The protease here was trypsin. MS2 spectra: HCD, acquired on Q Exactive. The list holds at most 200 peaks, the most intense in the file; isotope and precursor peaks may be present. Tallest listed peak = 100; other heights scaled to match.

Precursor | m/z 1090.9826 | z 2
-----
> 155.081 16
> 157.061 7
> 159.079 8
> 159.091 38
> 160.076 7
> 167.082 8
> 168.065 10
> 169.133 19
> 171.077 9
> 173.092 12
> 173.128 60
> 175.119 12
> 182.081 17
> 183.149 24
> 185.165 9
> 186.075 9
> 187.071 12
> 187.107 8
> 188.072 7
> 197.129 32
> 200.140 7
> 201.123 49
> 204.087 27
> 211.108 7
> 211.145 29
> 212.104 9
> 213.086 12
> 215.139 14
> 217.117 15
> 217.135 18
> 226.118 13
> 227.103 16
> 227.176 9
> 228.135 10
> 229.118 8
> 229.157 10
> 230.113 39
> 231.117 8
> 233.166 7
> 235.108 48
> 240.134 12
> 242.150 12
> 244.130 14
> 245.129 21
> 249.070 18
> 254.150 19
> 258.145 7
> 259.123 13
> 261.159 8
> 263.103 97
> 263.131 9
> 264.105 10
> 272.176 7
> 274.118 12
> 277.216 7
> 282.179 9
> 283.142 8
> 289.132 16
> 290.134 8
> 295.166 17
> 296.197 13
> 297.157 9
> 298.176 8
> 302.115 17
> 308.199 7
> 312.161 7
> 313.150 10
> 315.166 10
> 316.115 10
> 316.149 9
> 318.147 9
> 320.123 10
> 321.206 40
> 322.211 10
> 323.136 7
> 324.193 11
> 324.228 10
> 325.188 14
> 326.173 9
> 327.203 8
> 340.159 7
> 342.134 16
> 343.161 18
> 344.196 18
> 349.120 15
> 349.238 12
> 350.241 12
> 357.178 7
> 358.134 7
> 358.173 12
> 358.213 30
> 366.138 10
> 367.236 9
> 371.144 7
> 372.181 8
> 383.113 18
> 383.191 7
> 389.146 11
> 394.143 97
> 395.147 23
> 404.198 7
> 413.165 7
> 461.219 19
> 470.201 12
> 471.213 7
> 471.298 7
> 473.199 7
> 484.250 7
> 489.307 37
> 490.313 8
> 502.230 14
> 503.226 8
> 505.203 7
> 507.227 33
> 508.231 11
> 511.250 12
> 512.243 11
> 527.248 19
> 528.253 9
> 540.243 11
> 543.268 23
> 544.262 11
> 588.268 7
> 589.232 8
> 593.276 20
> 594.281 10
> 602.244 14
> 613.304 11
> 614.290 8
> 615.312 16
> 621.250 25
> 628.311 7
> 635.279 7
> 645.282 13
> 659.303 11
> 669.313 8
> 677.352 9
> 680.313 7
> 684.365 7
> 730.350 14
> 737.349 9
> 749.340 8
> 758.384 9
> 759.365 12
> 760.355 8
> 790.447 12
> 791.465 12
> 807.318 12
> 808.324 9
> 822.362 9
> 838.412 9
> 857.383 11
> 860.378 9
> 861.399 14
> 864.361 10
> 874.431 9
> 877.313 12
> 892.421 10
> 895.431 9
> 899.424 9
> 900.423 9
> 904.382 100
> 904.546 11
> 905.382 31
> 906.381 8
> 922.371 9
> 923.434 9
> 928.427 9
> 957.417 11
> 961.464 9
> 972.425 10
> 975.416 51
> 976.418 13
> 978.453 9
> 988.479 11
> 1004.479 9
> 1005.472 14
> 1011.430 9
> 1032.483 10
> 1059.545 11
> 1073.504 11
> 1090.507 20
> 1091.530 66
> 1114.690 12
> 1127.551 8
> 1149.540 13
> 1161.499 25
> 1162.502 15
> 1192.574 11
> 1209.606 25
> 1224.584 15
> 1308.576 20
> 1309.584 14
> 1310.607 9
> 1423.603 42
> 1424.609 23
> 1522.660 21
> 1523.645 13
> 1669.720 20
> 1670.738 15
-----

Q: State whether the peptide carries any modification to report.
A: Yes. To be listed: carbamidomethylation on C14 and carbamidomethylation on C17.

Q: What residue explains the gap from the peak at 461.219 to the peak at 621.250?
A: The spacing comes out at 160.031. That corresponds to cysteine (C) with carbamidomethylation, residue mass 160.031.

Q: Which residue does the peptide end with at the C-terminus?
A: The residue is lysine (K).

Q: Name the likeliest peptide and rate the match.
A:
- ADEPVFVDFWAPWC[+57.0215]GPC[+57.0215]K	99%

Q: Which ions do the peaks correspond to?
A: [(404.198, "y3"), (461.219, "y4"), (621.250, "y5"), (807.318, "y6"), (904.382, "y7"), (975.416, "y8"), (1161.499, "y9"), (1308.576, "y10"), (1423.603, "y11"), (1522.660, "y12"), (1669.720, "y13"), (187.071, "b2"), (316.115, "b3"), (413.165, "b4"), (512.243, "b5"), (659.303, "b6"), (758.384, "b7"), (289.132, "y2-H2O"), (159.079, "a2"), (159.091, "imm(W)"), (808.324, "y6 isotope"), (905.382, "y7 isotope"), (906.381, "y7 2nd isotope"), (976.418, "y8 isotope"), (1162.502, "y9 isotope"), (1309.584, "y10 isotope"), (1424.609, "y11 isotope"), (1670.738, "y13 isotope")]